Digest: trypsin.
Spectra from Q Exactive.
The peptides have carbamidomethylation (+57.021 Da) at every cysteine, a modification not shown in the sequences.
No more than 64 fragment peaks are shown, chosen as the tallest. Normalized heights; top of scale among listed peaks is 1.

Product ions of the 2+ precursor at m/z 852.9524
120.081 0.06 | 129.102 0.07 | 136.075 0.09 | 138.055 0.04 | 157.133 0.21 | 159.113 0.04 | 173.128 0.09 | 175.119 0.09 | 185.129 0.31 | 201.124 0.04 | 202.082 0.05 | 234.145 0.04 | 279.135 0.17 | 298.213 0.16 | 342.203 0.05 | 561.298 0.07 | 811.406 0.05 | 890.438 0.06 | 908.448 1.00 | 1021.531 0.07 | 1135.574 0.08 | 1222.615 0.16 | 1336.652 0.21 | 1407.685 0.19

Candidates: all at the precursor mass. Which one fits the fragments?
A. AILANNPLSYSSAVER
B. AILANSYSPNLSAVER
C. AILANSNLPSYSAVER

Answer C: AILANSNLPSYSAVER. How many b and y ions match? 8 for A, 8 for B and 10 for C.

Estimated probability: 0.99
Identified fragments:
136.075,imm(Y)
157.133,a2
175.119,y1
185.129,b2
202.082,int(NS)
298.213,b3
561.298,y5
890.438,y8-H2O
908.448,y8
1021.531,y9
1135.574,y10
1222.615,y11
1336.652,y12
1407.685,y13